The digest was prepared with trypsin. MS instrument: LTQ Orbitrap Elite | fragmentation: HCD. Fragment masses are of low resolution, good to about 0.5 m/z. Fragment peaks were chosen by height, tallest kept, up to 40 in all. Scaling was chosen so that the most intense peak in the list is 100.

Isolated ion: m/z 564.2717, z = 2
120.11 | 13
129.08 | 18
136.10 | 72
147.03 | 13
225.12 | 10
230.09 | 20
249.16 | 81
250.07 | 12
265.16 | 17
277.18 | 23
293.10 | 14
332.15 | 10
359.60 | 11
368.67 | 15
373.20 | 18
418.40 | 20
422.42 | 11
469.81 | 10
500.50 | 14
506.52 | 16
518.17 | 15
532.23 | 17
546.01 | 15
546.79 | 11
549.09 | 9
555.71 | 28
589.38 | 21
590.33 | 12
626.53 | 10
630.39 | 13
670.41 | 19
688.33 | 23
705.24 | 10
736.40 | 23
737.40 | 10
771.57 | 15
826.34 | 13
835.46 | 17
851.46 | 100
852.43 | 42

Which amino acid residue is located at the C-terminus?
Lysine (K)

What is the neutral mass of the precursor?
The value is 1126.529 Da, the product of (m/z − 1.00728) and 2.

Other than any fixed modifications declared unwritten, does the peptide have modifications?
None.

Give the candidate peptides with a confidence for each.
YIYSNNPEK (99%)

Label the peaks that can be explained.
147.03 (y1), 373.20 (y3), 688.33 (y6), 851.46 (y7), 277.18 (b2), 129.08 (y1-H2O), 835.46 (b7-NH3), 249.16 (a2)